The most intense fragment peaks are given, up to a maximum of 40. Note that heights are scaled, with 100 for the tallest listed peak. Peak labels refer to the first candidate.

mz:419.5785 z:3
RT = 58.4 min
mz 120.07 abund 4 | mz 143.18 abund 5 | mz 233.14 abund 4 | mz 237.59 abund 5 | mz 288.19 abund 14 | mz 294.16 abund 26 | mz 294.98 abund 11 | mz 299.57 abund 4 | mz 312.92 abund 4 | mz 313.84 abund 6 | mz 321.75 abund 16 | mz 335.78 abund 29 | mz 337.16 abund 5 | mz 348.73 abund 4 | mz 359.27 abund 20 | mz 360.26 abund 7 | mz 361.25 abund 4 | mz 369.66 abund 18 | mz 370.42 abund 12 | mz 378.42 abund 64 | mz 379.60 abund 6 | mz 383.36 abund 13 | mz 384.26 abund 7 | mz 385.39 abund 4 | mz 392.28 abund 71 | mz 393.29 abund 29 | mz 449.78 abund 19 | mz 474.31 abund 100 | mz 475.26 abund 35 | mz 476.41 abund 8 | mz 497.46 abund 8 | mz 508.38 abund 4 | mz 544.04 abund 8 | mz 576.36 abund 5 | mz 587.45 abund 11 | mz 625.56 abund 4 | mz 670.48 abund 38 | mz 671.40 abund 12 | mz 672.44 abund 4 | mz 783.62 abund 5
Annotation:
y2	288.19
y3	359.27
y4	474.31
y5	587.45
y5^2	294.16
y9^2	544.04
b5	670.48
b5^2	335.78
b6	783.62
b6^2	392.28
b7^2	449.78
b6-H2O^2	383.36
a1	143.18
y3 13C	360.26
y4 13C	475.26
b5 13C	671.40
Rank 1: [Carbamidomethyl]-LKEELIDAIR - tentative
Precursor neutral mass: 1255.714 Da

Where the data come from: The material is from Homo sapiens. Recorded for this sample: strain: 38HK (HPV38 E6/E7-transformed keratinocytes); material: nuclear protein extract; extract: tandem affinity purification (IgG then calmodulin). Proteolysis: trypsin. Acquisition: CID on LTQ Orbitrap Elite. MS2 resolution: low (0.5 m/z tolerance).